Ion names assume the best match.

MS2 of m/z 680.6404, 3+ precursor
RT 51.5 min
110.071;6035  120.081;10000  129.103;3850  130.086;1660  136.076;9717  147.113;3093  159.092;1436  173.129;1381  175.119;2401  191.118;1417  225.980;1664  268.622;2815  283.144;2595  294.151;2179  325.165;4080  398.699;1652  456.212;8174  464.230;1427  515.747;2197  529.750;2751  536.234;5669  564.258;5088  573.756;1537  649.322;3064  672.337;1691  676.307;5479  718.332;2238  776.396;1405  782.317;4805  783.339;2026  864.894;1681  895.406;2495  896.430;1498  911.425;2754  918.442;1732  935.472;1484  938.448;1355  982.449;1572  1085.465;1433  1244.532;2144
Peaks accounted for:
  120.081 immonium F
  456.212 b7++
  110.071 immonium H
  536.234 b4
  564.258 b9-H2O++
  782.317 y6
  325.165 b5++
  129.103 y1-H2O
  147.113 y1
  649.322 b5
  268.622 b4++
  911.425 b7
  529.750 b8++
  895.406 y7
  718.332 y6-CH4SO
  294.151 y2
  1244.532 y10
  918.442 y8-CH4SO
  864.894 b14-H2O++
  130.086 y1-NH3
  398.699 b6++
  982.449 y8
Best match: HNFHIFDFSLTEEEM[Oxidation]K, highly likely
Modified residues: oxidation on M15; Theoretical neutral mass: 2038.9095 Da; Matched intensity: 65%; Bond coverage: 9 of 15; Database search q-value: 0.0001; Neutral mass: 2038.899 Da; Order taken from the database: H1-H4, T11-E14

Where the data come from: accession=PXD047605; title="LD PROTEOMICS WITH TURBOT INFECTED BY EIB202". This sample is of Scophthalmus maximus origin. The sample: material: liver lipid droplets; time: 48 hours post-injection; treatment: PBS injection (control). Proteins were proteolysed with trypsin. Instrument: Q Exactive HF, HCD.